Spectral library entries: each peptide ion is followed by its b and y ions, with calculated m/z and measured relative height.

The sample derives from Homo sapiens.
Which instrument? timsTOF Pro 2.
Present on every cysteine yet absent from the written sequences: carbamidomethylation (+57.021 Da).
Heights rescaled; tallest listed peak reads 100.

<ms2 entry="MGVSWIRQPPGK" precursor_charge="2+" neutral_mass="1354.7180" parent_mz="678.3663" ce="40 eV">
<mz_values>682.399 795.484 830.434 958.493 981.563 1068.595 1152.598 1209.620 1224.685</mz_values>
<intensity_values>55 75 100 85 13 51 61 11 20</intensity_values>
<annotation>"y6" "y7" "b7" "b8" "y8" "y9" "b10" "b11" "y11"</annotation>
</ms2>

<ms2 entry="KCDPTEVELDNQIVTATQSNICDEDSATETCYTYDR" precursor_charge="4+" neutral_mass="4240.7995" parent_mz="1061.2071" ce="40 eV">
<mz_values>227.108 453.209 554.257 602.260 651.288 715.317 717.320 731.303 771.859 821.393 830.371 871.917 877.351 907.435 943.346 957.959 959.414 978.399 1021.989 1056.910 1065.505 1072.498 1100.426 1107.441 1164.455 1187.525 1208.489 1301.021 1366.558 1429.626 1438.632 1481.585 1641.779</mz_values>
<intensity_values>39 47 44 8 18 48 51 83 57 48 74 60 100 9 30 40 43 43 44 49 25 32 29 27 57 22 28 28 16 16 25 24 35</intensity_values>
<annotation>"y3²⁺" "y3" "y4" "b5" "b11²⁺" "b12²⁺" "y5" "b6" "b13²⁺" "b14²⁺" "b7" "b15²⁺" "y6" "b16²⁺" "y15²⁺" "b17²⁺" "b8" "y7" "b18²⁺" "y17²⁺" "b19²⁺" "b9" "y18²⁺" "y8" "y19²⁺" "b10" "y9" "y22²⁺" "y11" "b12" "b25²⁺" "y12" "b14"</annotation>
</ms2>

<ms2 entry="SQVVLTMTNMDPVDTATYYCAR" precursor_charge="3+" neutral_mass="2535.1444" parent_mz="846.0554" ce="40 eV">
<mz_values>569.250 628.366 658.801 716.314 732.313 759.407 833.361 860.455 889.380 904.398 954.900 974.498 1005.424 1005.446 1105.538 1120.473 1219.541 1220.565 1316.594 1317.618 1416.686 1908.792</mz_values>
<intensity_values>18 16 22 23 14 19 50 17 29 40 20 15 100 20 19 13 19 18 12 3 8 3</intensity_values>
<annotation>"y4" "b6" "y11²⁺" "y12²⁺" "y5" "b7" "y6" "b8" "y15²⁺" "y7" "y16²⁺" "b9" "y17²⁺" "y8" "b10" "y9" "y10" "b11" "y11" "b12" "b13" "y16"</annotation>
</ms2>

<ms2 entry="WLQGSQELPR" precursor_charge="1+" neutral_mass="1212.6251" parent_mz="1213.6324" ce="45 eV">
<mz_values>700.341 786.410 829.384 914.469 942.468 1027.553</mz_values>
<intensity_values>33 79 100 89 77 32</intensity_values>
<annotation>"b6" "y7" "b7" "y8" "b8" "y9"</annotation>
</ms2>

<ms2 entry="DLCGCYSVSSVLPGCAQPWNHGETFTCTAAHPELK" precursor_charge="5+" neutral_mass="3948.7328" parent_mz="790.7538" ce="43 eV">
<mz_values>260.197 312.179 383.216 389.149 389.239 446.170 486.292 513.755 564.279 606.201 623.351 688.337 694.388 765.425 769.264 781.369 849.899 856.296 866.473 906.920 955.365 999.960 1026.504 1042.397 1048.486 1112.516 1127.551 1129.429 1148.034 1223.522 1228.497 1256.560 1341.581 1375.667 1561.732 1655.686</mz_values>
<intensity_values>23 2 11 11 11 7 18 21 15 15 20 8 15 7 16 8 36 100 57 15 16 22 12 19 18 8 13 2 17 5 33 2 2 2 9 7</intensity_values>
<annotation>"y2" "y5²⁺" "y7²⁺" "b3" "y3" "b4" "y4" "y9²⁺" "y10²⁺" "b5" "y5" "y12²⁺" "y6" "y7" "b6" "y14²⁺" "y15²⁺" "b7" "y8" "y16²⁺" "b8" "y17²⁺" "y9" "b9" "y18²⁺" "y19²⁺" "y10" "b10" "y20²⁺" "b22²⁺" "b11" "y22²⁺" "b12" "y12" "y14" "b15"</annotation>
</ms2>

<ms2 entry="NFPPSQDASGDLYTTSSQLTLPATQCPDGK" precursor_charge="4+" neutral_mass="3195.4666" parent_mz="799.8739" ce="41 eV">
<mz_values>416.214 456.224 786.342 805.351 857.379 876.388 944.411 973.441 1086.525 1116.459 1187.573 1300.657</mz_values>
<intensity_values>30 49 28 20 30 43 19 100 32 15 21 16</intensity_values>
<annotation>"y4" "b4" "b7" "y7" "b8" "y8" "b9" "y9" "y10" "b11" "y11" "y12"</annotation>
</ms2>

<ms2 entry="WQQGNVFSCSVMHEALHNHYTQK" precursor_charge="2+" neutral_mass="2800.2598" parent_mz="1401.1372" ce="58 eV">
<mz_values>539.282 713.337 790.384 860.405 927.443 947.437 1107.468 1111.564</mz_values>
<intensity_values>100 41 85 41 55 16 53 82</intensity_values>
<annotation>"y4" "b6" "y6" "b7" "y7" "b8" "b9" "y9"</annotation>
</ms2>

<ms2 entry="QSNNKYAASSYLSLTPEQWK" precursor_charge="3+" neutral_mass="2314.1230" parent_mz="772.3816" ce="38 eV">
<mz_values>439.212 451.243 526.244 551.301 572.279 590.293 676.348 687.346 735.342 755.383 788.394 806.379 863.426 877.416 901.478 964.448 988.510 1051.480 1101.594 1214.544 1264.657 1527.744</mz_values>
<intensity_values>51 42 56 34 59 100 42 96 24 47 55 67 30 57 96 9 57 23 62 60 31 23</intensity_values>
<annotation>"b8²⁺" "y7²⁺" "b10²⁺" "y9²⁺" "b5" "y4" "y11²⁺" "y5" "b6" "y13²⁺" "y6" "b7" "b16²⁺" "b8" "y7" "b9" "y8" "b10" "y9" "b11" "y10" "b14"</annotation>
</ms2>

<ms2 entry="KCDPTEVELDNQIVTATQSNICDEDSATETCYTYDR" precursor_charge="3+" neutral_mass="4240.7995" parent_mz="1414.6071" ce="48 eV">
<mz_values>717.320 731.303 771.859 821.393 830.371 877.351 907.435 943.346 957.959 959.414 978.399 1021.989 1072.498 1100.426 1107.441 1187.525 1279.526 1301.021 1316.597 1366.558 1481.585 1542.710 1813.864 1976.838</mz_values>
<intensity_values>37 45 70 50 100 72 48 63 66 53 35 20 9 19 40 32 45 65 35 10 37 8 31 70</intensity_values>
<annotation>"y5" "b6" "b13²⁺" "b14²⁺" "b7" "y6" "b16²⁺" "y15²⁺" "b17²⁺" "b8" "y7" "b18²⁺" "b9" "y18²⁺" "y8" "b10" "y10" "y22²⁺" "b23²⁺" "y11" "y12" "b13" "b16" "b34²⁺"</annotation>
</ms2>

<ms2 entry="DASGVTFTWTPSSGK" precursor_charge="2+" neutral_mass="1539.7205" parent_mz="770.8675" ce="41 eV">
<mz_values>378.198 475.251 576.299 762.378 779.357 863.426 965.436 1010.494 1066.484 1111.542 1250.569 1267.632 1337.601 1425.701</mz_values>
<intensity_values>66 28 47 57 44 100 34 21 19 51 37 18 8 7</intensity_values>
<annotation>"y4" "y5" "y6" "y7" "b8" "y8" "b9" "y9" "b10" "y10" "b12" "y12" "b13" "y14"</annotation>
</ms2>

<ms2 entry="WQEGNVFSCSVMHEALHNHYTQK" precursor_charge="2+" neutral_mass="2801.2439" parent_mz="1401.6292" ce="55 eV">
<mz_values>539.282 714.321 790.384 927.443 948.421 1040.527 1108.452 1111.564 1240.607</mz_values>
<intensity_values>54 40 100 72 49 51 10 41 21</intensity_values>
<annotation>"y4" "b6" "y6" "y7" "b8" "y8" "b9" "y9" "y10"</annotation>
</ms2>

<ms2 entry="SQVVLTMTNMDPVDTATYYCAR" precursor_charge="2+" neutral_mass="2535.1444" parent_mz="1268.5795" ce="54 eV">
<mz_values>246.156 315.166 527.319 569.250 628.366 732.313 759.407 833.361 860.455 904.398 974.498 1005.446 1105.538 1120.473 1220.565 1316.594 1317.618 1431.621 1676.704 1777.752</mz_values>
<intensity_values>100 37 59 44 43 33 44 49 48 41 8 89 30 55 8 56 17 33 25 62</intensity_values>
<annotation>"y2" "b3" "b5" "y4" "b6" "y5" "b7" "y6" "b8" "y7" "b9" "y8" "b10" "y9" "b11" "y11" "b12" "y12" "y14" "y15"</annotation>
</ms2>

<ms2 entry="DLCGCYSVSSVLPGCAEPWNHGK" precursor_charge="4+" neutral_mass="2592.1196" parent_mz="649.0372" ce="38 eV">
<mz_values>229.118 341.193 455.236 578.254 641.315 738.368 769.264 856.296 867.411 869.422 938.448 955.365 1098.479 1155.500 1252.553</mz_values>
<intensity_values>45 6 8 77 57 52 52 100 29 46 34 39 8 61 46</intensity_values>
<annotation>"b2" "y3" "y4" "y10²⁺" "y5" "y6" "b6" "b7" "y7" "y16²⁺" "y8" "b8" "y9" "y10" "y11"</annotation>
</ms2>

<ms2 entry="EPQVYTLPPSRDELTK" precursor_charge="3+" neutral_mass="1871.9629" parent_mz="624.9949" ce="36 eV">
<mz_values>490.287 761.415 813.412 831.425 848.447 928.477 945.500 1025.530 1042.553</mz_values>
<intensity_values>100 52 67 29 65 47 91 86 58</intensity_values>
<annotation>"y4" "y6" "b14²⁺" "b7" "y7" "b8" "y8" "b9" "y9"</annotation>
</ms2>